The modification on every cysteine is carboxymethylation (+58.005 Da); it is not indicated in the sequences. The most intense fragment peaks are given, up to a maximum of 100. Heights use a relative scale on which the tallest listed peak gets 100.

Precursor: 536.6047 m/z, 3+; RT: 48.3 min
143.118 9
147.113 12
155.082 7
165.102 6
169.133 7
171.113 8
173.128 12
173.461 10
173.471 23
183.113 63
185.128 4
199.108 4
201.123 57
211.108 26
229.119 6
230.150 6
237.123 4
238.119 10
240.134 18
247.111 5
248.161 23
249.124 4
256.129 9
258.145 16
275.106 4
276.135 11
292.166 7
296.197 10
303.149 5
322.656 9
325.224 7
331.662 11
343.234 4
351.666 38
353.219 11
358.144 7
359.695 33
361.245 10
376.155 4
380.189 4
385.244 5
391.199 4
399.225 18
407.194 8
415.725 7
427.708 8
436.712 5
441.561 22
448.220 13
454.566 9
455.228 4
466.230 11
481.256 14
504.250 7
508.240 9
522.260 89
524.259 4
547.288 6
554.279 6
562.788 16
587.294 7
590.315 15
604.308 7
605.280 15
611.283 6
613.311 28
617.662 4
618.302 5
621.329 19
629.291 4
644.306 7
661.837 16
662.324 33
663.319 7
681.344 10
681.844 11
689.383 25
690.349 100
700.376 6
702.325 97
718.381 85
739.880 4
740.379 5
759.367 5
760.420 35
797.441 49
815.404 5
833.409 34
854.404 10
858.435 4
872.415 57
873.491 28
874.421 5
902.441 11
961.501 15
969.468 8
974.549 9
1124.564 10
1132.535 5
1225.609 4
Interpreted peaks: 147.113 -> y1+ +K, 248.161 -> y2+ +T, 361.245 -> y3+ +L, 522.260 -> y4+ +C, 621.329 -> y5+ +V, 718.381 -> y6+ +P, 359.695 -> y6++, 833.409 -> y7+ +D, 961.501 -> y8+ +K, 481.256 -> y8++, 1124.564 -> y9+ +Y, 562.788 -> y9++, 1225.609 -> y10+ +T, 613.311 -> y10++, 661.837 -> y11++ +P, 441.561 -> y11+++, 690.349 -> y12++ +G, 739.880 -> y13++ +V, 229.119 -> b2+ +EV, 230.150 -> y2-H2O+, 343.234 -> y3-H2O+, 504.250 -> y4-H2O+, 604.308 -> y5-NH3+, 700.376 -> y6-H2O+, 815.404 -> y7-H2O+, 554.279 -> y9-NH3++, 681.344 -> y12-H2O++, 211.108 -> b2-H2O+, 466.230 -> b5-H2O+, 629.291 -> b6-H2O+, 872.415 -> b8-H2O+, 436.712 -> b8-H2O++, 969.468 -> b9-H2O+, 201.123 -> a2+, 258.145 -> a3+, 155.082 -> GP internal, 171.113 -> PT-CO internal, 199.108 -> PT internal, 238.119 -> GPT-H2O internal, 247.111 -> CL-CO internal, 256.129 -> GPT internal, 275.106 -> CL internal, 292.166 -> YK internal, 358.144 -> PVC internal, 376.155 -> CLT internal, 407.194 -> YKD internal, 508.240 -> TYKD internal, 681.844 -> y12-H2O++ isotope, 740.379 -> y13++ isotope
Peptide call: EVGPTYKDPVCLTK
Certainty: 99%
Molecular formula: C71H114N16O24S
Theoretical neutral mass: 1606.7913 Da
Bonds covered: 13 of 13
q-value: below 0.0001

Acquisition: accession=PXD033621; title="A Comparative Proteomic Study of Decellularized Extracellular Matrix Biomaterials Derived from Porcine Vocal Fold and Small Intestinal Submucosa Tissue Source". The sample derives from Sus scrofa. Sample conditions: material: vocal fold; treatment: native (not decellularized). The digestion used trypsin. Source instrument: Orbitrap Fusion.